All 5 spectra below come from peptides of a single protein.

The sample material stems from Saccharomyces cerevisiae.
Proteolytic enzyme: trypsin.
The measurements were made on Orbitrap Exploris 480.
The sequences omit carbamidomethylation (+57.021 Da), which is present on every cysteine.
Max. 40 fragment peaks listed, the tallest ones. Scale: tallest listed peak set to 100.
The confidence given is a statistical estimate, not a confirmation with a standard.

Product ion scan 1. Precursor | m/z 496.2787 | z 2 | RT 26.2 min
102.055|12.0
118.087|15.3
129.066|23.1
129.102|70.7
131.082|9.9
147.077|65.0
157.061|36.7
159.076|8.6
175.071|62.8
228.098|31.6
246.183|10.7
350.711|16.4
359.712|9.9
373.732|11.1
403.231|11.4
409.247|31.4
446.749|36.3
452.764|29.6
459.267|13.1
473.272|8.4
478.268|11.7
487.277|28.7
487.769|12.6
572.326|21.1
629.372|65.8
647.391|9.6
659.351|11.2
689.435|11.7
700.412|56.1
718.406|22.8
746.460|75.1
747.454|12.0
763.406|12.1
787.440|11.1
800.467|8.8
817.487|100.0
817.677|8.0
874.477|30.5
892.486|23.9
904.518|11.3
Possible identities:
#1 SSAGLRSSKV | 99%
Annotated peaks:
y1+	118.087
AG internal	129.066
SA-CO internal	131.082
a2+	147.077
b2-H2O+	157.061
SA internal	159.076
b2+	175.071
b3-H2O+	228.098
y2+	246.183
y7++	373.732
y8++	409.247
y9++	452.764
RSSK internal	459.267
p-H2O++	487.277
p-NH3++	487.769
b6+	572.326
b7+	659.351
y6+	689.435
y7+	746.460
y8-NH3+	800.467
y8+	817.487
b9+	874.477
y9+	904.518

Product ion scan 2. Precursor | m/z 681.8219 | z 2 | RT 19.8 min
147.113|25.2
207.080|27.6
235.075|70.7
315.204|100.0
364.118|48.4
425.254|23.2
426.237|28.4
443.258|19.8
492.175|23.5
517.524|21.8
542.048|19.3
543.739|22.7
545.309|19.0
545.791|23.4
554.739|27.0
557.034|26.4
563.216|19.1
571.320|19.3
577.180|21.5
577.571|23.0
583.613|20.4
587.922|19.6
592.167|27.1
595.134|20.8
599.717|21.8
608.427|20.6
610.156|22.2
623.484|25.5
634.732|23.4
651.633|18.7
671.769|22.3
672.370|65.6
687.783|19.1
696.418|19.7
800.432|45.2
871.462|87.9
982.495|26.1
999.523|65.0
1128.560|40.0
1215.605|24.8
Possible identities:
#1 M[Oxidation]SEQAQTQQPAK | 99%
Annotated peaks:
y1+	147.113
a2+	207.080
b2+	235.075
y3+	315.204
b3+	364.118
y4-H2O+	425.254
y4-NH3+	426.237
y4+	443.258
b4+	492.175
b5+	563.216
y5+	571.320
y6+	672.370
y7+	800.432
y8+	871.462
y9-NH3+	982.495
y9+	999.523
y10+	1128.560
y11+	1215.605

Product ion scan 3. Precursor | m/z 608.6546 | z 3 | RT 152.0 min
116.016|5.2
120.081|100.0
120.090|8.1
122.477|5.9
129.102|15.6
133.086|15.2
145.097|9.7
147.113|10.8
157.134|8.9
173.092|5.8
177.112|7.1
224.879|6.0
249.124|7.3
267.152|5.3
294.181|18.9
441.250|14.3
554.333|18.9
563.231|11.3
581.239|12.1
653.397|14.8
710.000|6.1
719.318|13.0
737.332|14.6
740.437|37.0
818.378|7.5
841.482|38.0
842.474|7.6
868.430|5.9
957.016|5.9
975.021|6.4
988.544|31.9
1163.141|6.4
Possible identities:
#1 TAM[Oxidation]GFGVGVFTSVLFFK | 90%
Annotated peaks:
Imm-F	120.081
y1-H2O+	129.102
a2+	145.097
y1+	147.113
b2+	173.092
FT internal	249.124
y2+	294.181
y3+	441.250
y4+	554.333
b6-H2O+	563.231
b6+	581.239
y5+	653.397
b8-H2O+	719.318
b8+	737.332
y6+	740.437
y7+	841.482
y8+	988.544

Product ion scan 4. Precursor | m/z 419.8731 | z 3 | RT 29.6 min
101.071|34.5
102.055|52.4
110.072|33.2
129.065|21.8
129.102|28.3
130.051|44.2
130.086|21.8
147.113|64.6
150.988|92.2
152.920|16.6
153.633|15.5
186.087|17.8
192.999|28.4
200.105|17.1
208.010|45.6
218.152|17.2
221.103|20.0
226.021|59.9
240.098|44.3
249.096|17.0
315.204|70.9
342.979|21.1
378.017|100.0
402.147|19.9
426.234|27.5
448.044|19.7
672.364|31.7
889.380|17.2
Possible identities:
#1 [Acetyl]-SEQAQTQQPAK | 99%
Annotated peaks:
Imm-Q	101.071
a1+	102.055
y1-H2O+	129.102
b1+	130.051
y1-NH3+	130.086
y1+	147.113
y2+	218.152
y3+	315.204
y4-NH3+	426.234
y6+	672.364

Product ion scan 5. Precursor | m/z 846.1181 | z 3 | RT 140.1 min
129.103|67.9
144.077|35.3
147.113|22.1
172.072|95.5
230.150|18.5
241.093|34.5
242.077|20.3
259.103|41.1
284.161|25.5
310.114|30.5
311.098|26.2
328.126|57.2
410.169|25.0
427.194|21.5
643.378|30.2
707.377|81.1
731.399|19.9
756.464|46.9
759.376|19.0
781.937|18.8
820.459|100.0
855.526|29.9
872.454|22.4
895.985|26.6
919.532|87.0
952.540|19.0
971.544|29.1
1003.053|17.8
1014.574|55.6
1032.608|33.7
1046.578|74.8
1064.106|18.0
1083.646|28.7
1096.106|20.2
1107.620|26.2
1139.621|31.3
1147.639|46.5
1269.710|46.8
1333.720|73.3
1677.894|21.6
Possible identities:
#1 NGSSVSTILDTKWDIVLSNM[Oxidation]LVK | 99%
Annotated peaks:
y1-H2O+	129.103
a2+	144.077
y1+	147.113
b2+	172.072
TK internal	230.150
b3-H2O+	241.093
b3-NH3+	242.077
b3+	259.103
b4-H2O+	328.126
b5-H2O+	427.194
y6-CH4SO+	643.378
y6+	707.377
y12++	731.399
y7-CH4SO+	756.464
y13++	781.937
y7+	820.459
y8-CH4SO+	855.526
y15++	895.985
y8+	919.532
y16++	952.540
y17++	1003.053
y18-CH4SO++	1014.574
y9+	1032.608
y18++	1046.578
y19-CH4SO++	1064.106
y10-CH4SO+	1083.646
y19++	1096.106
y20-CH4SO++	1107.620
y20++	1139.621
y10+	1147.639
y11+	1333.720
y14+	1677.894

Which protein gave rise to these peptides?
MICOS complex subunit MIC10 (MIC10, Q96VH5).

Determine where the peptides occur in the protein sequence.
MSEQAQTQQPAK (1-12), SEQAQTQQPAK (2-12), NGSSVSTILDTKWDIVLSNMLVK (22-44), TAMGFGVGVFTSVLFFK (45-61), SSAGLRSSKV (88-97).

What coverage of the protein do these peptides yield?
Residues covered: 62; residues in the protein: 97; coverage: 64%.